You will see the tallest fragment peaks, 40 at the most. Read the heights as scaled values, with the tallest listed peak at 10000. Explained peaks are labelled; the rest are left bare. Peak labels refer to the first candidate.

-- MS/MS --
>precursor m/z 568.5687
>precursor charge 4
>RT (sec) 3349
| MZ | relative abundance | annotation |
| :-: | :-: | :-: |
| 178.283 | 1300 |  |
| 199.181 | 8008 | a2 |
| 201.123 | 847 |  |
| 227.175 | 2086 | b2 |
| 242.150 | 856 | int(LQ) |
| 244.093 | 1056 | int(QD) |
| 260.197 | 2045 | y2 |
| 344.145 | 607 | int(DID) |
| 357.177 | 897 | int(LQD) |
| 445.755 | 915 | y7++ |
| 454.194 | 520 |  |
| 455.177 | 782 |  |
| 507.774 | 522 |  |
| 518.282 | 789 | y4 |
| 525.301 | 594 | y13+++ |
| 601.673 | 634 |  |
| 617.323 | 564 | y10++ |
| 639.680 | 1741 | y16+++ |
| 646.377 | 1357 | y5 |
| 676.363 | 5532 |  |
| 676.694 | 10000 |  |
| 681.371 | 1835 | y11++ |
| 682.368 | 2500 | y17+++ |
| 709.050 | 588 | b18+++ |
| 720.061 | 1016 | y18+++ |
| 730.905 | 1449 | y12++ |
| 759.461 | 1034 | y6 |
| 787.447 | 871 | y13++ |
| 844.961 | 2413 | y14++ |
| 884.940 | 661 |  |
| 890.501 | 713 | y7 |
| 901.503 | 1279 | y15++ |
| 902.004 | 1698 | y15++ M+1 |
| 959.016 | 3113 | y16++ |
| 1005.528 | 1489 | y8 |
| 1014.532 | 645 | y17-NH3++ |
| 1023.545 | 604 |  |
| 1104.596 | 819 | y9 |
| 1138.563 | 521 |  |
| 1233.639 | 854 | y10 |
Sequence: LLQDIDLVKEVDMLKEELK
P(correct): 99%
Alternatives: none
PTMs: none
Monoisotopic mass: 2270.2443 Da
Error: +0.6 ppm
Explained intensity: 67%
Cleavages seen: 17 of 18
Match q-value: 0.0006

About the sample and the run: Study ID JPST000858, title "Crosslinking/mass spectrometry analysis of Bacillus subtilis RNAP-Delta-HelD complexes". Crosslinking mass spectrometry was used to probe how binding of the delta subunit and HelD reshapes Bacillus subtilis RNA polymerase. RNAP purified from a helD/rpoE deletion strain was assembled alone, with delta, with HelD, or with both. Each complex was crosslinked with sulfo-SDA and analysed unfractionated and as size-exclusion fractions enriched for crosslinked peptides. Sample details: organism: Bacillus subtilis; material: purified RNA polymerase complex; genotype: RNAP from helD and rpoE (delta) deletion strain; treatment: none (RNAP alone); extract: SEC-enriched crosslinked peptides; fraction: SEC fraction 6. For digestion, trypsin was used. Acquisition was done on Orbitrap Fusion Lumos.